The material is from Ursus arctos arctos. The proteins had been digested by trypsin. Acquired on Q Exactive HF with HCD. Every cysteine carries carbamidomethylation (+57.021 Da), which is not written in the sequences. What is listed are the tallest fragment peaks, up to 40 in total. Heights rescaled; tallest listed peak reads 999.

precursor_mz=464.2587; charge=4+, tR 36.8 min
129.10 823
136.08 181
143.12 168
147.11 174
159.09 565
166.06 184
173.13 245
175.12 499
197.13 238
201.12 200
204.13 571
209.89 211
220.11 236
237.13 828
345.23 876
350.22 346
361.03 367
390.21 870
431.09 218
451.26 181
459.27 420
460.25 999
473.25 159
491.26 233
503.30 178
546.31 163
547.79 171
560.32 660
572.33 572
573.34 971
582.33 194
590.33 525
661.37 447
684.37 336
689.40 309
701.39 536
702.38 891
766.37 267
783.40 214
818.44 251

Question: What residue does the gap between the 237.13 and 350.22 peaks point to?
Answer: The spacing of 113.09 matches leucine or isoleucine (L/I), whose residue mass is 113.08.

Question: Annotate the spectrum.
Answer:
y1-H2O 129.10
y1 147.11
imm(W) 159.09
y2 204.13
b2 237.13
b3 350.22
y3 390.21
b4 451.26
b9++ 491.26
y4 503.30
b10++ 547.79
y5 560.32
y6 661.37
y13++ 702.38
b7 766.37

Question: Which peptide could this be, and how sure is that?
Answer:
  VHLTGEEKSLVTGLWGK (confident, 99%)

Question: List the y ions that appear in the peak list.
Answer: y1, y2, y3, y4, y5, y6 and y13.